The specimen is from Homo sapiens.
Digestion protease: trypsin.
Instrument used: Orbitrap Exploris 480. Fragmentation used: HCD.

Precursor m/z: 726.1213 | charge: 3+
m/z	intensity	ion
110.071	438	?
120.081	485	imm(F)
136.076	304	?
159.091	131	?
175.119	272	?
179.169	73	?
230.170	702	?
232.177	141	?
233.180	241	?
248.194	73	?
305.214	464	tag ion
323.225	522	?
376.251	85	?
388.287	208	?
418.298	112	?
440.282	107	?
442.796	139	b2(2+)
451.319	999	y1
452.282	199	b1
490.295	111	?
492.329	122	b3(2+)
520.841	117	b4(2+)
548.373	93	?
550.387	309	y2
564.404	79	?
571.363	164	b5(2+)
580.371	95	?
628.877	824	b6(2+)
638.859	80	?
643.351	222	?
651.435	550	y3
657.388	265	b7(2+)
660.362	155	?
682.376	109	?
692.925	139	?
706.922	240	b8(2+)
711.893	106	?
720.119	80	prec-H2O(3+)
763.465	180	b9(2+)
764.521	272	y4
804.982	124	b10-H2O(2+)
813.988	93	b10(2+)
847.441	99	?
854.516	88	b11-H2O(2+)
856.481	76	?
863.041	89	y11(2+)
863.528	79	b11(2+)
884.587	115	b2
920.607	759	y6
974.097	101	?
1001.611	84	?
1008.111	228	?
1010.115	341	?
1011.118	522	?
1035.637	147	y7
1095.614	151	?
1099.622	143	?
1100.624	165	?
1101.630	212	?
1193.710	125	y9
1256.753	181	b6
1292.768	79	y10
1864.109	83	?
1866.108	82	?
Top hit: (+304.21)-FK(+304.21)VGTDGVITVK(+304.21)
Confidence: firm
PTMs: a TMTpro tag on the N-terminus, a TMTpro tag on K2 and a TMTpro tag on K12 | Monoisotopic mass: 2175.3449 Da | Precursor neutral mass: 2175.342 Da